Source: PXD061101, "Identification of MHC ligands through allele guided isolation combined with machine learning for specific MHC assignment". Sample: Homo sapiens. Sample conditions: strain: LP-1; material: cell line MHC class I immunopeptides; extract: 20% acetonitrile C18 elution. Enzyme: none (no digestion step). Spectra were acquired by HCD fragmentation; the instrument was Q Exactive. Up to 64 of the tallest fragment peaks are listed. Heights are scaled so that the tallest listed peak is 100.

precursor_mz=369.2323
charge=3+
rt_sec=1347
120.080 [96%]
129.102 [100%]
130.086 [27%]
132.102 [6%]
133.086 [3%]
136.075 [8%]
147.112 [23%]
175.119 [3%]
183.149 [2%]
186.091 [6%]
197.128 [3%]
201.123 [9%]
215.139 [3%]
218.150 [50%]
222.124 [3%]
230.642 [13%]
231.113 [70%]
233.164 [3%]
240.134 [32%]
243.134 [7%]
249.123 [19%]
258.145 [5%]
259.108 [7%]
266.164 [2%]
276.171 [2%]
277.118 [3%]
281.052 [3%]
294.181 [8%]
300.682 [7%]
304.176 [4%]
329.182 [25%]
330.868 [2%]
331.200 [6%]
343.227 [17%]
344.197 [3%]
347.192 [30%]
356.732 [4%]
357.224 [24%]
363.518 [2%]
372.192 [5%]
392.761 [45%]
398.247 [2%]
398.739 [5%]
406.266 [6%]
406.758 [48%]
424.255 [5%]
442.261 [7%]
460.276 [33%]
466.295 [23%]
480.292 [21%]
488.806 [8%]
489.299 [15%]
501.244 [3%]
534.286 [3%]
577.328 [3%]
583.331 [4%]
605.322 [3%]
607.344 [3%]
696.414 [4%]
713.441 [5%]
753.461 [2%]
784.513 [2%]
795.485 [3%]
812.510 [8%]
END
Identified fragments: y1 +K at 147.112; y2 +F at 294.181; y3++ +V at 197.128; b5++ at 300.682; b6 +L at 713.441; b6++ at 357.224; b7 +V at 812.510; b7++ at 406.758; b8++ +F at 480.292; y1-H2O at 129.102; y1-NH3 at 130.086; y2-H2O at 276.171; b5-NH3 at 583.331; b6-NH3 at 696.414; b7-NH3 at 795.485; b7-NH3++ at 398.247; a7 at 784.513; imm(F) at 120.080
Candidates, best first:
* RLRSSLVFK (0.98)
Monoisotopic mass: 1104.6768 Da | Mass error: -1.5 ppm | Cleavages seen: 4 of 8 | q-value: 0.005 | Observed mass: 1104.675 Da | Residues the ladder does not order: R1-S5